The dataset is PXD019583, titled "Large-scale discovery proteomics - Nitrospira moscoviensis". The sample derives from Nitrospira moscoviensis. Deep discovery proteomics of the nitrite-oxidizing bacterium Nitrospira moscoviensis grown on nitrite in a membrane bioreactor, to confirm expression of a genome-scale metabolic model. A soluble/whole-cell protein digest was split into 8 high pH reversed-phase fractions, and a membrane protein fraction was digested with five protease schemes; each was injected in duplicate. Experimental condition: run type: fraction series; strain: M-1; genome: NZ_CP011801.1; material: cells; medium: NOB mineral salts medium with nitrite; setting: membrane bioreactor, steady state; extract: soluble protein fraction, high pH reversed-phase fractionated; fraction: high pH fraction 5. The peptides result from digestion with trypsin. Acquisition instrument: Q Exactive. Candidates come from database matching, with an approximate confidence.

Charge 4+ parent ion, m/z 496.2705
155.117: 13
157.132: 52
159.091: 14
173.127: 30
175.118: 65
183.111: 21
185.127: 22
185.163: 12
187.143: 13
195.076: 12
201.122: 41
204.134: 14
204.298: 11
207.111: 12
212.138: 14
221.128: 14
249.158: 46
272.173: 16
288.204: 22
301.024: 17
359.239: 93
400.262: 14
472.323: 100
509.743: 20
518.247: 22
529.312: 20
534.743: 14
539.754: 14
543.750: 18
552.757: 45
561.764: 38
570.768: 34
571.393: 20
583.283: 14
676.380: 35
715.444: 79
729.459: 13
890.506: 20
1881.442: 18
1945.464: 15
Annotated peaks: 175.118 y1 +R; 288.204 y2 +L; 359.239 y3 +A; 472.323 y4 +L; 571.393 y5 +V; 729.459 y7 +GT; 570.768 b10^2+; 518.247 b9-H2O^2+; 561.764 b10-H2O^2+; 201.122 a2; 157.132 int(LA-CO); 185.127 int(LA)
Top candidate: EVEHRETATSIGTVLALR
Confidence in the match: 90%
Chemical formula: C84H144N26O29 | Monoisotopic mass: 1981.0593 Da | Bond coverage: 7 of 17 | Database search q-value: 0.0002 | Residues the ladder does not order: E1-S10, G12-T13